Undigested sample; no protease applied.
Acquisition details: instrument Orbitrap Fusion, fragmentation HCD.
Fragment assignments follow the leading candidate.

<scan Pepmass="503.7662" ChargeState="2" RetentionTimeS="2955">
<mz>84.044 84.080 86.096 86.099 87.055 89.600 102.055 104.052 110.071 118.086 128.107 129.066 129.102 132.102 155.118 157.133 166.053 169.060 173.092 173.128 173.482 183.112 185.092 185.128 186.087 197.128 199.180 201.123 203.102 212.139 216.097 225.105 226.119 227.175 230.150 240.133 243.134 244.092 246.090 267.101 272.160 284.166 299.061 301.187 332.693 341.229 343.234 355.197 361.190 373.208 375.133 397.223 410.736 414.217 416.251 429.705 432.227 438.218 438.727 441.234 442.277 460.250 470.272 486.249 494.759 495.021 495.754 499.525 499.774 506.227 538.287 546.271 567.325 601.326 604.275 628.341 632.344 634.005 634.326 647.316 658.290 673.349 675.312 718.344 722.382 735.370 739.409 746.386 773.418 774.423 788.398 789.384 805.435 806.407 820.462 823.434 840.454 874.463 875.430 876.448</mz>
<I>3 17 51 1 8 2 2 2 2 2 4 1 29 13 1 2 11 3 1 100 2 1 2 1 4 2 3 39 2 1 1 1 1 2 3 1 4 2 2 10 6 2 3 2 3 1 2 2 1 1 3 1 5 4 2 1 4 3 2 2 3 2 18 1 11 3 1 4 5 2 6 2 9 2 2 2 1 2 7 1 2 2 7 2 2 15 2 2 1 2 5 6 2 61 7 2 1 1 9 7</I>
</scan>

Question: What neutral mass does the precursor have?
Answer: Result 1005.518 Da; calc: (m/z − 1.00728) × 2.

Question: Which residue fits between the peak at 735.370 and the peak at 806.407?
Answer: Peak-to-peak difference 71.037; matches alanine (A), residue mass 71.037.

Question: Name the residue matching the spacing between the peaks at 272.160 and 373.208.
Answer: The residue matching the gap of 101.048 is threonine (T), residue mass 101.048.

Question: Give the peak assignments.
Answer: 132.102 [y1 +L], 506.227 [y4 +MNE], 634.326 [y5 +K], 735.370 [y6 +T], 806.407 [y7 +A], 460.250 [y8(2+) +L], 201.123 [b2 +SL], 272.160 [b3 +A], 373.208 [b4 +T], 632.344 [b6 +KM], 746.386 [b7 +N], 875.430 [b8 +E], 438.218 [b8(2+)], 243.134 [y2-H2O], 718.344 [y6-NH3], 788.398 [y7-H2O], 789.384 [y7-NH3], 183.112 [b2-H2O], 355.197 [b4-H2O], 429.705 [b8-NH3(2+)], 173.128 [a2], 494.759 [p-H2O(2+)], 157.133 [internal-LA-CO], 173.092 [internal-AT], 185.128 [internal-LA], 212.139 [internal-TK-H2O], 216.097 [internal-NE-CO], 230.150 [internal-TK], 244.092 [internal-NE], 246.090 [internal-MN], 301.187 [internal-ATK], 361.190 [internal-TKM], 375.133 [internal-MNE], 432.227 [internal-ATKM], 84.044 [immonium E-H2O], 84.080 [immonium K-NH3], 86.096 [immonium L/I], 87.055 [immonium N], 102.055 [immonium E], 104.052 [immonium M]

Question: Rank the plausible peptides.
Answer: SLATKMNEL 0.99

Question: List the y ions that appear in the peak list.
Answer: y1, y4, y5, y6, y7 and y8.

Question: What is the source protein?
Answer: HAUS augmin-like complex subunit 7 (HAUS7, Q99871), residues 347 to 355.

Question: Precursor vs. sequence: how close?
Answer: +1.4 ppm, based on a calculated m/z of 503.7655.